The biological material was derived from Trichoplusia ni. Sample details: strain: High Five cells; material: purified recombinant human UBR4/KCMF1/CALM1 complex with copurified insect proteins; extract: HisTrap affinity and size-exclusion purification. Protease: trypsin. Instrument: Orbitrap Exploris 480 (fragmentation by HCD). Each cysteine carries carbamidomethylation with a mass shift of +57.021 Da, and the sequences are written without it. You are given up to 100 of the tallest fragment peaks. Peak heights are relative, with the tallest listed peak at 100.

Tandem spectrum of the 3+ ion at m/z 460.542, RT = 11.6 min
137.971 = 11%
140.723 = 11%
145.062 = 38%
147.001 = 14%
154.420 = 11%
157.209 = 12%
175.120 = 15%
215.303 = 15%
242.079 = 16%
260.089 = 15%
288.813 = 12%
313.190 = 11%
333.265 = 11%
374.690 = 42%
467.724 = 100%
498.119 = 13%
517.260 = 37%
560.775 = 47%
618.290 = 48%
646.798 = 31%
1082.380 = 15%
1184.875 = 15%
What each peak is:
- b_2, 145.062
- y_1, 175.120
- b_3-H2O, 242.079
- b_3, 260.089
- y_7 2+, 374.690
- y_9 2+, 467.724
- y_10 2+, 517.260
- y_11 2+, 560.775
- y_12 2+, 618.290
- y_13 2+, 646.798
Interpretation: SGDSVGESRGEGSR (high)
Modifications: none | Chemical formula: C51H86N20O25 | Monoisotopic mass: 1378.6073 Da | Bonds covered: 7 of 13 | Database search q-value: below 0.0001 | Protein's organism: Trichoplusia ni